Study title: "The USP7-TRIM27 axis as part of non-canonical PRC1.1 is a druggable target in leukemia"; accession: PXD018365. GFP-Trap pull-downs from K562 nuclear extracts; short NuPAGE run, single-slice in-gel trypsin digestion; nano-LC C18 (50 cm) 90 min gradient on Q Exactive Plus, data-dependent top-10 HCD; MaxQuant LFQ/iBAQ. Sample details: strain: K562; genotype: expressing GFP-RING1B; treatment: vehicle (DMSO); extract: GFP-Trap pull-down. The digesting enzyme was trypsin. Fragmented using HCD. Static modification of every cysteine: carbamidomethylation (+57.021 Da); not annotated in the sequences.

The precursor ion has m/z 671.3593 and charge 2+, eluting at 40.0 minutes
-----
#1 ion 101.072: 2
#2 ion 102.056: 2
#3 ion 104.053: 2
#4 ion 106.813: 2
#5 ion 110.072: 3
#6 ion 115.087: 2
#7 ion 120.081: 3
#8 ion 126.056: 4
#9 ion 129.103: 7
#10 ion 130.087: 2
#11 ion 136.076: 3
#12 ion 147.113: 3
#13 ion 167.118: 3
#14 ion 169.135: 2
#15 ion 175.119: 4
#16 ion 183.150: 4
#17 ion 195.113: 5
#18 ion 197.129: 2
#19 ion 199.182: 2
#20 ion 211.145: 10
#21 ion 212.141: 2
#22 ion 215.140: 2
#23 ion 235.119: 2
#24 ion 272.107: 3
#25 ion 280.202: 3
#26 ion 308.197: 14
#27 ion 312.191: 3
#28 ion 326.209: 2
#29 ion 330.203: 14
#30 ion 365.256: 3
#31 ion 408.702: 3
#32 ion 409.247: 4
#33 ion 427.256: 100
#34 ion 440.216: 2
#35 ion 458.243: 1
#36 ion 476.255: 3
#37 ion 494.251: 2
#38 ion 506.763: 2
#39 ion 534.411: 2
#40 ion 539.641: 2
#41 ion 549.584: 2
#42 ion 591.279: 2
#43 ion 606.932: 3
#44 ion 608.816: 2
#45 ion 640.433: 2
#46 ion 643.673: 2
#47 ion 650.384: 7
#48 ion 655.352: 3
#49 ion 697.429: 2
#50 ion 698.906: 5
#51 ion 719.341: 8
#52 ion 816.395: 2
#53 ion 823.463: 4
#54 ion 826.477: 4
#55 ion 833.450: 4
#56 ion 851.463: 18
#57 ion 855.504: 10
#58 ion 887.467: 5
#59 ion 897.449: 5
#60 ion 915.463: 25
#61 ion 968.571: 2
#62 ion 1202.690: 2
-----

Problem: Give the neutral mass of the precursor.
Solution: First m/z − 1.00728, then × 2: 1340.704 Da.

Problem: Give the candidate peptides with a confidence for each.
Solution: {"KM(+15.99)TVN(+0.98)GAPVPPLT": "98%"}

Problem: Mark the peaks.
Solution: 102.056 [y1-H2O], 104.053 [imm. M], 167.118 [int. PP-CO], 169.135 [int. PV-CO], 183.150 [int. PL-CO], 195.113 [int. PP], 197.129 [int. PV], 211.145 [int. PL], 212.141 [b2-CH4SO], 215.140 [y2-H2O], 308.197 [int. PPL], 312.191 [y3-H2O], 330.203 [y3], 408.702 [b8^2+], 409.247 [y4-H2O], 427.256 [y4], 476.255 [b4], 506.763 [b10^2+], 591.279 [b5], 719.341 [b7], 816.395 [b8], 851.463 [b9-CH4SO], 887.467 [a9], 897.449 [b9-H2O], 915.463 [b9]